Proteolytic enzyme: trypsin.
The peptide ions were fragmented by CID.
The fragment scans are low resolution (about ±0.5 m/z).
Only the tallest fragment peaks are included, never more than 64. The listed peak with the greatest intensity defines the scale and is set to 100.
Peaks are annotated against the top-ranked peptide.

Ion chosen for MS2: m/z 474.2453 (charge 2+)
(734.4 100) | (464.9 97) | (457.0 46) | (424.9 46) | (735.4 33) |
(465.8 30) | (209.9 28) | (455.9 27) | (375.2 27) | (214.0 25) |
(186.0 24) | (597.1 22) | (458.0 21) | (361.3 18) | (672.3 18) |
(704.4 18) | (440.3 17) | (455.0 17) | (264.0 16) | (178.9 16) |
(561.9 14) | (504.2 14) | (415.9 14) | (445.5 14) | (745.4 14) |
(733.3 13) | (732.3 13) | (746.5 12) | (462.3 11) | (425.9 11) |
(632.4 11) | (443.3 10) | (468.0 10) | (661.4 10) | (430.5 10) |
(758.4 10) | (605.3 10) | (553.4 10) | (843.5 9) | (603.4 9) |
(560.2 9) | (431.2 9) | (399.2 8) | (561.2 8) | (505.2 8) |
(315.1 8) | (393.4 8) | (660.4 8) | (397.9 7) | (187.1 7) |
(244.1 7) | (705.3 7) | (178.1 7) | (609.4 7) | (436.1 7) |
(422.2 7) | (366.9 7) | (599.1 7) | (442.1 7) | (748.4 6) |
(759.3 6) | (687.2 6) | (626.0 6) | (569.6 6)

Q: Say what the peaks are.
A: 244.1 [y2 +PK], 734.4 [y6], 214.0 [b2 +NV], 704.4 [b6], 687.2 [b6-NH3], 186.0 [a2], 315.1 [a3], 605.3 [y5 or b5], 464.9 [p-H2O²⁺], 705.3 [b6 13C], 735.4 [y6 13C]

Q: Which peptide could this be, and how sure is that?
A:
1. NVEDFVPK (0.90)

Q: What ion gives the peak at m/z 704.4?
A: The signal at m/z 704.4 is annotated b6: the first 6 residues (NVEDFV), charge 1+.

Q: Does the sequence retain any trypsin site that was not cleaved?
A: Zero.

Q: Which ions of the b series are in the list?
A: b2 and b6.

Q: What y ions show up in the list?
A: y2 and y6.